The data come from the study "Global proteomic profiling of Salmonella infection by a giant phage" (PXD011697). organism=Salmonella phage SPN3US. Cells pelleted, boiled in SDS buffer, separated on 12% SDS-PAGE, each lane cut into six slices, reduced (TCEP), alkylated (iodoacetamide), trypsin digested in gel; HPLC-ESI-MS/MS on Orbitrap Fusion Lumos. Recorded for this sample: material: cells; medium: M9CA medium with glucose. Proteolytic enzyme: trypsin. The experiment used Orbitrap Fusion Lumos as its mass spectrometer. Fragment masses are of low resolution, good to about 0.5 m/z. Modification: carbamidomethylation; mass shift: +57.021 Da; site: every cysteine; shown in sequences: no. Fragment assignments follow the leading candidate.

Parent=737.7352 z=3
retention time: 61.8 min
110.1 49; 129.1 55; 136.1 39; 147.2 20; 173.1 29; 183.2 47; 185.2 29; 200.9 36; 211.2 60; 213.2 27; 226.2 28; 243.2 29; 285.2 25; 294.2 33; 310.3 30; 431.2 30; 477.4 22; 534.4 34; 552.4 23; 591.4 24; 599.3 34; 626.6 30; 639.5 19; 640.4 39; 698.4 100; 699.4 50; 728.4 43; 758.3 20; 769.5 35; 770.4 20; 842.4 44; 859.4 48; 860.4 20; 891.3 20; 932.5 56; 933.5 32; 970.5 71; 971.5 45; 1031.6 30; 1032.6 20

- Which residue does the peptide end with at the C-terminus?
  Lysine, symbol K.

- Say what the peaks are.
  imm H	110.1
y1-H2O	129.1
imm Y	136.1
y1	147.2
a2 or b3++	185.2
b2	213.2
y2	294.2
y3	431.2
b9++	534.4
b5	599.3
b11++	640.4
y6	698.4
y6 isotope	699.4
b6	728.4
y7	769.5
y7 isotope	770.4
b7	842.4
b16++	891.3
y8	932.5
y8 isotope	933.5
b8	970.5
b8 isotope	971.5
y9	1031.6
y9 isotope	1032.6

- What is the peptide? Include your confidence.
  1. VLRDDENKPLVYAPGLHFK (firm)

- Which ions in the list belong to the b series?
  b2, b5, b6, b7, b8, b9, b11 and b16.